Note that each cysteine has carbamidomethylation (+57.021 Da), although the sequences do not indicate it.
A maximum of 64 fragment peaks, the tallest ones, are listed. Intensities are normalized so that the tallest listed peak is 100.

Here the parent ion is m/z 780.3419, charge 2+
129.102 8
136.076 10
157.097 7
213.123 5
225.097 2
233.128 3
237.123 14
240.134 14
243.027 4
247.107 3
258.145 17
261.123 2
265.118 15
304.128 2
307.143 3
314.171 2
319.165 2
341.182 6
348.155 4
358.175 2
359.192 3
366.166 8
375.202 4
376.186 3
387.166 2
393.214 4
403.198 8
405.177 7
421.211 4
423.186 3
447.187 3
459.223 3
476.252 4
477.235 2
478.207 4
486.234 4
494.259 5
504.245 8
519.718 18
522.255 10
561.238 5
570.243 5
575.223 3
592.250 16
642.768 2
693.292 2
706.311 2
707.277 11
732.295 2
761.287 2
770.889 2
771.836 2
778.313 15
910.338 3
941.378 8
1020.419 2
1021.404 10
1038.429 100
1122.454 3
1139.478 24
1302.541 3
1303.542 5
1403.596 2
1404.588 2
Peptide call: GVTYTPYADNGNCK (confidence 99%)
PTMs: only the fixed ones | Molecular formula: C66H98N18O24S | Monoisotopic mass: 1558.6722 Da | Matched intensity: 84% | Cleavages seen: 10 of 13 | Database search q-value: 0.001 | Observed mass: 1558.669 Da
Identified fragments: a2 at 129.102; imm(Y) at 136.076; b2 at 157.097; internal-PY-CO at 233.128; internal-TY-CO at 237.123; b3-H2O at 240.134; internal-TY-H2O at 247.107; b3 at 258.145; internal-PY at 261.123; internal-TY at 265.118; y2 at 307.143; internal-TYT-H2O at 348.155; internal-TYT at 366.166; a4 at 393.214; b4-H2O at 403.198; b4 at 421.211; internal-PYAD at 447.187; y4 at 478.207; a5 at 494.259; b5-H2O at 504.245; y9++ at 519.718; b5 at 522.255; y10-H2O++ at 561.238; y10++ at 570.243; y5-NH3 at 575.223; y5 at 592.250; y11-H2O++ at 642.768; y12-H2O++ at 693.292; y6 at 707.277; y7-NH3 at 761.287; prec-NH3++ at 771.836; y7 at 778.313; y8 at 941.378; y9-H2O at 1020.419; y9-NH3 at 1021.404; y9 at 1038.429; y10 at 1139.478; y11 at 1302.541; y11 isotope at 1303.542; y12 at 1403.596; y12 isotope at 1404.588

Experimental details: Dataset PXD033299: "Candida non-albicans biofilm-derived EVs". The sample material stems from Lodderomyces parapsilosis CDC317. EVs isolated by ultrafiltration and ultracentrifugation, lysed in SDS, TCA-precipitated, SP3 bead digestion with Trypsin/Lys-C after DTT/iodoacetamide; nanoLC C18 (UltiMate 3000) with Q Exactive, data-dependent top-8. Sample conditions: strain: CDC 317 (ATCC MYA-4646); material: biofilm-derived extracellular vesicles; medium: RPMI 1640; time: 48 h biofilm; setting: biofilm in roller bottles, 37 °C. The protease here was trypsin. Instrument = Q Exactive.